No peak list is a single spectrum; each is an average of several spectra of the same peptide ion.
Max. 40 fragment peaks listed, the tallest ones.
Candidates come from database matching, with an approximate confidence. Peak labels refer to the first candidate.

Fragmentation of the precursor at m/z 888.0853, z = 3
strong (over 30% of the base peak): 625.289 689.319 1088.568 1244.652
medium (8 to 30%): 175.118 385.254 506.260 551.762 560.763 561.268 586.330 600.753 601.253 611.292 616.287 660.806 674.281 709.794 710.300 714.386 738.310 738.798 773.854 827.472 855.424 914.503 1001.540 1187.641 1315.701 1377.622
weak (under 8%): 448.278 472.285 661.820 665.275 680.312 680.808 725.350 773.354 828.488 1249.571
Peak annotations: y1 (175.118); y3 (385.254); b2 (448.278); y4 (472.285); b9-H3PO4²⁺ (560.763); b9-H3PO4²⁺ M+1 (561.268); y5 (586.330); b9-H2O²⁺ (600.753); b9-NH3²⁺ (601.253); b10-H3PO4²⁺ (625.289); b11-H3PO4²⁺ (660.806); b10-H2O²⁺ (665.275); b10²⁺ (674.281); b12-H3PO4²⁺ (689.319); b11²⁺ (709.794); b11²⁺ M+1 (710.300); y6 (714.386); b12²⁺ (738.310); y7 (827.472); y7 M+1 (828.488); p-H3PO4³⁺ (855.424); y8 (914.503); y9 (1001.540); y10 (1088.568); y11 (1187.641); y12 (1244.652); b10-H3PO4 (1249.571); y13 (1315.701); b12-H3PO4 (1377.622)
Putative peptide: [iTRAQ4plex]-RFPS[Phospho]TGSC[Carbamidomethyl]TEAGVSSSLQNSPIR
Est. probability: 0.40
Alternative assignments: [iTRAQ4plex]-RFPSTGS[Phospho]C[Carbamidomethyl]TEAGVSSSLQNSPIR (0.35); [iTRAQ4plex]-RFPST[Phospho]GSC[Carbamidomethyl]TEAGVSSSLQNSPIR (0.15); [iTRAQ4plex]-RFPSTGSC[Carbamidomethyl]T[Phospho]EAGVSSSLQNSPIR (0.10)
Positional isomers that this scan does not fully resolve.
From protein: FERM domain-containing protein 4A (Frmd4a, Q8BIE6); Location: 623-645; Taxon: Mus musculus

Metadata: Sampled organism(s): Mus musculus. The fragments were produced by HCD.